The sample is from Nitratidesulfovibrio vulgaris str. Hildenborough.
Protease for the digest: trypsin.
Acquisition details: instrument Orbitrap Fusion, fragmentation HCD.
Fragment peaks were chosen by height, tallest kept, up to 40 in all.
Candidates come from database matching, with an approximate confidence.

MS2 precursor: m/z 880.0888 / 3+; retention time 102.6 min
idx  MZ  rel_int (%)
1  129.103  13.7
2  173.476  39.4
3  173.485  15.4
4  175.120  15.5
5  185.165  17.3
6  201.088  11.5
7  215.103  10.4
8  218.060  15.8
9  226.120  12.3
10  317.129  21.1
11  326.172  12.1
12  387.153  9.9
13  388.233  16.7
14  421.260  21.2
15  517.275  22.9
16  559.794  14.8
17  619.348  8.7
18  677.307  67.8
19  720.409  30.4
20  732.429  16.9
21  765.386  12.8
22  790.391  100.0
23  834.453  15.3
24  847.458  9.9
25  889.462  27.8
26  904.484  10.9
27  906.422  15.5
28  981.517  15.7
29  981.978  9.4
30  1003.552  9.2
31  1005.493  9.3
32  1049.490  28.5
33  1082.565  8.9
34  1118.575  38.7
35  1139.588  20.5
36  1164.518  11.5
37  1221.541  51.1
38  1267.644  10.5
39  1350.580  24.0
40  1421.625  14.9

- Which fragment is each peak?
  175.120 → y1
388.233 → y3
517.275 → y4
677.307 → y5
790.391 → y6
889.462 → y7
1049.490 → y8
1164.518 → y9
1221.541 → y10
1350.580 → y11
1421.625 → y12
619.348 → b5
732.429 → b6
847.458 → b7
904.484 → b8
1003.552 → b9
1118.575 → b10
559.794 → b10 2+
185.165 → a2
201.088 → internal AE
215.103 → internal VD
387.153 → internal DGVD

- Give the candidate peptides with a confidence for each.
  1. LVKDYIDGVDVAEGDC[Carbamidomethyl]VLC[Carbamidomethyl]ENVR [99%]

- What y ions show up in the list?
  y1, y3, y4, y5, y6, y7, y8, y9, y10, y11 and y12.

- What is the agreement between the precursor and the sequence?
  That is an error of +1.2 ppm, since the calculated m/z is 880.0878.

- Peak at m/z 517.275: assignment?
  m/z 517.275 represents y4, namely the last 4 residues (ENVR), charge 1+.

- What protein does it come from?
  Phosphoglycerate kinase (pgk, P62412), residues 91 to 113.